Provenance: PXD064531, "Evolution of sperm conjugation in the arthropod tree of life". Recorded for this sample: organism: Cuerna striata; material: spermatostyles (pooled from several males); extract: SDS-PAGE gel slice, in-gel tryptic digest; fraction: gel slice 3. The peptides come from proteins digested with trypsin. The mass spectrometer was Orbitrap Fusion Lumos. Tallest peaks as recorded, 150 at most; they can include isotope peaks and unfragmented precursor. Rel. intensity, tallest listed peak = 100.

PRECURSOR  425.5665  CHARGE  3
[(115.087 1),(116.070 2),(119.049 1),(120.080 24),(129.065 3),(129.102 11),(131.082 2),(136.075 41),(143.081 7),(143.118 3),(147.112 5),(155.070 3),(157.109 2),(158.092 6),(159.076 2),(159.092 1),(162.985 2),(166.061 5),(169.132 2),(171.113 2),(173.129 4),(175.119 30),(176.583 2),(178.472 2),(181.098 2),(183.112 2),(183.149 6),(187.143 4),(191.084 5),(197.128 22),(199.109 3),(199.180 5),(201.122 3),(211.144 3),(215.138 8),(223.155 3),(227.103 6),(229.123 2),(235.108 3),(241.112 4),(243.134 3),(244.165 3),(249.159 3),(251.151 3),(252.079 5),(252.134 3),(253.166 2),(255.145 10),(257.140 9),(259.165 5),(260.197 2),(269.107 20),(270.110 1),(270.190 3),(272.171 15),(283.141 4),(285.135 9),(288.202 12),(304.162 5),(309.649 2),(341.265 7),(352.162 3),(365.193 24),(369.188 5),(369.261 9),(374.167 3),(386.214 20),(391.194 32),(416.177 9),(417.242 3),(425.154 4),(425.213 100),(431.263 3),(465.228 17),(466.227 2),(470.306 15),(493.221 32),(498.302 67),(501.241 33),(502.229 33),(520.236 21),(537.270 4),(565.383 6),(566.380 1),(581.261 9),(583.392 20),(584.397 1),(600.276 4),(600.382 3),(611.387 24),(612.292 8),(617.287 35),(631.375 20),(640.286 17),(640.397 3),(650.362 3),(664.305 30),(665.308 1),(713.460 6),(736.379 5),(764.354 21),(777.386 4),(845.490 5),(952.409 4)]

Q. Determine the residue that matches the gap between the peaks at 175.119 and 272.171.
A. The difference is 97.052, which corresponds to proline (P), residue mass 97.053.

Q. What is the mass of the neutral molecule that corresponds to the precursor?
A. Neutral mass = 3 × (m/z − 1.00728) = 1273.678 Da.

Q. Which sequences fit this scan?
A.
#1 RLVELYDNPR - 99%

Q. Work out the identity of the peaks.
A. {"175.12": "y1+", "272.17": "y2+", "386.21": "y3+", "501.24": "y4+", "664.31": "y5+", "777.39": "y6+", "270.19": "b2+", "369.26": "b3+", "498.30": "b4+", "611.39": "b5+", "157.11": "y1-H2O+", "158.09": "y1-NH3+", "255.15": "y2-NH3+", "369.19": "y3-NH3+", "253.17": "b2-NH3+", "341.27": "a3+", "470.31": "a4+", "583.39": "a5+", "136.08": "Imm-Y", "584.40": "a5+ 13C", "665.31": "y5+ 13C"}
Likely also present: ELMHFPESER/3 at m/z 425.53, with b2+ 243.13, y2+ 304.16, y3+ 391.19, y4+ 520.24, y5+ 617.29, y6+ 764.35